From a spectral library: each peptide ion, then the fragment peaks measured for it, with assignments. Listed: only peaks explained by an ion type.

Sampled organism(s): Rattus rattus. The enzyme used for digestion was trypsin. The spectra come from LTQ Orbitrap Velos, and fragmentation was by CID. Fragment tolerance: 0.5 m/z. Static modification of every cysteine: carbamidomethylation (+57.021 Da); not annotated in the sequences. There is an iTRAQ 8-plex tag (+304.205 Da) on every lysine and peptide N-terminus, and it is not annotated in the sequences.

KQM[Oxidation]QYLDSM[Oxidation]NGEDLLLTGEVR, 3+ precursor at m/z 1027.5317
995.50 [100] <b_3-NH3>
900.67 [52] <y_8>
766.36 [49] <b_7++ or y_14-H2O++>
1549.68 [38] <y_14>
674.40 [31] <y_6>
1550.74 [31] <y_14 13C>
1201.66 [29] <y_11>
1315.68 [28] <y_12>
561.29 [27] <y_5>
787.56 [27] <y_7>
1316.64 [25] <y_12 13C>
901.65 [24] <y_8 13C>
1399.83 [22] <b_6-NH3>
1202.70 [21] <y_11 13C>
652.58 [20] <b_5++>
737.58 [18] <b_1>
709.18 [17] <b_6++>
1531.80 [16] <b_7 or y_14-H2O>
1144.68 [16] <y_10>
996.60 [14] <b_3-NH3 13C>
1172.81 [14] <y_20++>
460.29 [13] <y_4>
1664.78 [13] <y_15>
1091.02 [12] <b_13++>
1665.70 [12] <y_15 13C>
969.25 [12] <b_11++>
1398.74 [11] <b_6-H2O>
Chance of being right: 99%

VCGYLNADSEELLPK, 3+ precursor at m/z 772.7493
548.38 [100] <y_2>
828.74 [64] <b_12++>
885.26 [54] <b_13++>
549.38 [19] <y_2 13C>
661.51 [12] <y_3>
897.61 [10] <b_5>
404.33 [8] <b_1>
1197.67 [7] <b_8>
698.55 [7] <b_10-H2O++>
1082.63 [6] <b_7>
451.38 [6] <y_1>
1011.61 [5] <b_6>
784.53 [5] <b_4>
1083.71 [4] <b_7 13C>
1198.61 [3] <b_8 13C>
707.60 [3] <b_10++>
662.52 [3] <y_3 13C>
530.45 [3] <y_2-H2O>
1012.72 [3] <b_6 13C>
898.60 [3] <b_5 13C>
785.62 [2] <b_4 13C>
1284.57 [2] <b_9>
642.83 [2] <b_9++>
933.81 [2] <b_14++>
1768.91 [1] <b_13>
903.68 [1] <y_5>
Chance of being right: 99%

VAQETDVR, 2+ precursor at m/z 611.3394
948.57 [100] <b_6>
274.22 [82] <y_2>
949.55 [33] <b_6 13C>
818.47 [29] <y_7>
404.34 [21] <b_1>
819.54 [10] <y_7 13C>
475.34 [8] <b_2>
732.48 [6] <b_4>
257.22 [5] <y_2-NH3>
747.33 [4] <y_6>
490.25 [4] <y_4>
376.43 [4] <a_1>
175.07 [3] <y_1>
405.41 [3] <b_1 13C>
1047.57 [3] <b_7>
833.56 [2] <b_5>
730.44 [2] <y_6-NH3>
733.58 [1] <b_4 13C>
748.41 [1] <y_6 13C>
834.58 [1] <b_5 13C>
Chance of being right: 99%